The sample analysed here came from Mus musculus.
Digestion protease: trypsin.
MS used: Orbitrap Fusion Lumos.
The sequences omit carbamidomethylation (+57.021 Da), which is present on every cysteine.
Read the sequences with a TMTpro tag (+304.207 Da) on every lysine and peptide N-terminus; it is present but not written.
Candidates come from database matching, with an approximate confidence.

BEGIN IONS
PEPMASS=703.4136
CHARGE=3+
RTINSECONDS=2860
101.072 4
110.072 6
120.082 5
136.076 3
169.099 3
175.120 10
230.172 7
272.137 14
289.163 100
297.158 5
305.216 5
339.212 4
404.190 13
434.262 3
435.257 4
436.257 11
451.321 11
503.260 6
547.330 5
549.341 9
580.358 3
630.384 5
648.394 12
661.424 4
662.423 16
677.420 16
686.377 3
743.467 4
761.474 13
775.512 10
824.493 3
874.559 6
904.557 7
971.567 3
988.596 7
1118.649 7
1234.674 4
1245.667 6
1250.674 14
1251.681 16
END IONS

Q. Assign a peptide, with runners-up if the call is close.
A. EITIINPAQFPEK
Match confidence: very high

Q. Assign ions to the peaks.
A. y1 at 451.321 | y2 at 580.358 | y3 at 677.420 | y3^2 at 339.212 | y4 at 824.493 | y8 at 1234.674 | b1 at 434.262 | b2 at 547.330 | b3 at 648.394 | b4 at 761.474 | b5 at 874.559 | b6 at 988.596 | b3-H2O at 630.384 | b4-H2O at 743.467 | b6-NH3 at 971.567 | int. PAQ at 297.158 | imm. Q at 101.072 | imm. F at 120.082 | whole tag at 305.216